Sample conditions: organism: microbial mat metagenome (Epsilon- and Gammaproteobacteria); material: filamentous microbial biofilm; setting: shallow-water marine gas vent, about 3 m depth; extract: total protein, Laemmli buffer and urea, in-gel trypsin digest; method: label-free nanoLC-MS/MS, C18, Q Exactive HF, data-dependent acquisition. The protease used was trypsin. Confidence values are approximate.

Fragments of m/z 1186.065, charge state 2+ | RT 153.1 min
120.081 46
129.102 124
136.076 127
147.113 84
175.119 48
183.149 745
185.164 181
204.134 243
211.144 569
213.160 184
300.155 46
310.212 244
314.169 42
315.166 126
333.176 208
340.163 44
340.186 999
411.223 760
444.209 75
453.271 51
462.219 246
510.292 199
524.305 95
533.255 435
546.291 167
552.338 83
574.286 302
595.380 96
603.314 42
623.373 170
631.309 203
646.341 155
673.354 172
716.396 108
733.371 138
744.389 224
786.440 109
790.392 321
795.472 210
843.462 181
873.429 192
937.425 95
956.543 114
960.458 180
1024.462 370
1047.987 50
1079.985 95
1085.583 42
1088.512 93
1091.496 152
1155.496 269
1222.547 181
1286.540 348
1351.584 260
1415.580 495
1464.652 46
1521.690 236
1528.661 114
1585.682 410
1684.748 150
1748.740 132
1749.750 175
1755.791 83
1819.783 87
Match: VLPIEAYGIEMMSM(ox)GSLAEEGK
ID confidence: 99%
Modifications: oxidation on M14 | Elemental formula: C102H167N23O35S3 | Monoisotopic mass: 2370.1157 Da | Share of listed intensity explained: 88% | Backbone bonds with an ion: 19 of 21 | Stretches of unproven order: V1-L2, I4-E5
Ions assigned:
* 147.113 = y(1)
* 204.134 = y(2)
* 333.176 = y(3)
* 462.219 = y(4)
* 533.255 = y(5)
* 646.341 = y(6)
* 733.371 = y(7)
* 790.392 = y(8)
* 937.425 = y(9)
* 1024.462 = y(10)
* 1155.496 = y(11)
* 1286.540 = y(12)
* 1415.580 = y(13)
* 1528.661 = y(14)
* 1585.682 = y(15)
* 1748.740 = y(16)
* 1819.783 = y(17)
* 1079.985 = y(20)(2+)
* 213.160 = b(2)
* 310.212 = b(3)
* 552.338 = b(5)
* 623.373 = b(6)
* 786.440 = b(7)
* 843.462 = b(8)
* 956.543 = b(9)
* 1085.583 = b(10)
* 129.102 = y(1)-H2O
* 315.166 = y(3)-H2O
* 444.209 = y(4)-H2O
* 873.429 = y(9)-CH4SO
* 960.458 = y(10)-CH4SO
* 1091.496 = y(11)-CH4SO
* 1222.547 = y(12)-CH4SO
* 1351.584 = y(13)-CH4SO
* 1521.690 = y(15)-CH4SO
* 1684.748 = y(16)-CH4SO
* 1755.791 = y(17)-CH4SO
* 1047.987 = y(20)-CH4SO(2+)
* 185.164 = a(2)
* 595.380 = a(6)
* 183.149 = LP-CO internal
* 211.144 = LP internal
* 300.155 = GIE internal
* 314.169 = IEA internal
* 340.186 = PIE internal
* 411.223 = PIEA internal
* 453.271 = LPIE internal
* 574.286 = PIEAY internal
* 631.309 = PIEAYG internal
* 136.076 = immonium Y
* 1749.750 = y(16)+i